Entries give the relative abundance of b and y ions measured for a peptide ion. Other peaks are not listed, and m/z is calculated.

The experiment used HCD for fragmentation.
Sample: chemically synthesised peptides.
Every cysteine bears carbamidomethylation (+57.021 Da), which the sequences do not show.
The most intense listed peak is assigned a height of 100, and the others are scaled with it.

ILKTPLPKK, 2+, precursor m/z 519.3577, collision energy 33
147.11 Th, 35 = y1
227.18 Th, 21 = b2
275.21 Th, 13 = y2
291.70 Th, 2 = y5 2+
355.27 Th, 9 = b3
372.26 Th, 89 = y3
406.27 Th, 24 = y7 2+
456.32 Th, 25 = b4
462.82 Th, 22 = y8 2+
485.34 Th, 8 = y4
553.37 Th, 5 = b5
582.40 Th, 92 = y5
666.45 Th, 13 = b6
683.45 Th, 84 = y6
811.54 Th, 100 = y7
924.62 Th, 29 = y8

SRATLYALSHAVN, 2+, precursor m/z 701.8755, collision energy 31
133.06 Th, 11 = y1
232.13 Th, 2 = y2
382.21 Th, 2 = b7 2+
438.75 Th, 2 = b8 2+
440.23 Th, 6 = y4
482.27 Th, 2 = b9 2+
527.26 Th, 4 = y5
529.31 Th, 2 = b5
550.80 Th, 49 = b10 2+
586.31 Th, 100 = b11 2+
635.85 Th, 40 = b12 2+
640.34 Th, 1 = y6
692.37 Th, 5 = b6
711.38 Th, 2 = y7
763.41 Th, 7 = b7
874.44 Th, 3 = y8
876.49 Th, 16 = b8
963.53 Th, 31 = b9
1100.58 Th, 5 = b10
1171.62 Th, 2 = b11

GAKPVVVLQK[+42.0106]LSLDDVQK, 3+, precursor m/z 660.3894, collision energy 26
147.11 Th, 7 = y1
257.16 Th, 5 = b3
275.17 Th, 7 = y2
326.21 Th, 3 = b7 2+
374.24 Th, 4 = y3
382.76 Th, 4 = b8 2+
453.28 Th, 3 = b5
459.25 Th, 2 = y8 2+
489.27 Th, 8 = y4
531.84 Th, 38 = b10 2+
544.30 Th, 7 = y9 2+
552.35 Th, 18 = b6
588.38 Th, 5 = b11 2+
604.29 Th, 17 = y5
608.33 Th, 10 = y10 2+
651.42 Th, 44 = b7
664.87 Th, 6 = y11 2+
717.38 Th, 21 = y6
764.50 Th, 21 = b8
804.41 Th, 100 = y7
862.00 Th, 2 = y15 2+
892.56 Th, 15 = b9
917.49 Th, 58 = y8
1062.67 Th, 14 = b10
1087.60 Th, 28 = y9
1175.75 Th, 2 = b11
1215.66 Th, 7 = y10

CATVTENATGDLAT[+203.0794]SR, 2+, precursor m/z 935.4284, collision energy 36
175.12 Th, 8 = y1
232.08 Th, 66 = b2
333.12 Th, 100 = b3
750.40 Th, 37 = y5
922.45 Th, 14 = y7
1023.50 Th, 46 = y8
1094.53 Th, 14 = y9
1208.58 Th, 35 = y10
1337.62 Th, 13 = y11
1438.67 Th, 52 = y12
1537.73 Th, 12 = y13

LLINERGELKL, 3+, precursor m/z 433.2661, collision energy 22
132.10 Th, 3 = y1
227.18 Th, 14 = b2
260.20 Th, 1 = y2
373.28 Th, 2 = y3
479.77 Th, 12 = y8 2+
536.31 Th, 100 = y9 2+
592.85 Th, 36 = y10 2+

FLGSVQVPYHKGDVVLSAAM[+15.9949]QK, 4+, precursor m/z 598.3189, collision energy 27
147.11 Th, 11 = y1
261.16 Th, 39 = b2
318.18 Th, 6 = b3
326.16 Th, 8 = y6 2+
382.70 Th, 8 = y7 2+
405.21 Th, 3 = b4
422.21 Th, 8 = y3
493.24 Th, 25 = y4
553.96 Th, 6 = y15 3+
564.28 Th, 28 = y5
632.34 Th, 14 = b6
651.31 Th, 86 = y6
662.69 Th, 3 = y18 3+
710.71 Th, 69 = y20 3+
714.87 Th, 6 = b13 2+
731.41 Th, 11 = b7
748.72 Th, 11 = b21 3+
764.40 Th, 50 = y7
781.90 Th, 8 = y14 2+
813.94 Th, 6 = b15 2+
830.43 Th, 100 = y15 2+
863.47 Th, 11 = y8
879.96 Th, 17 = y16 2+
943.99 Th, 8 = y17 2+
1134.58 Th, 6 = y11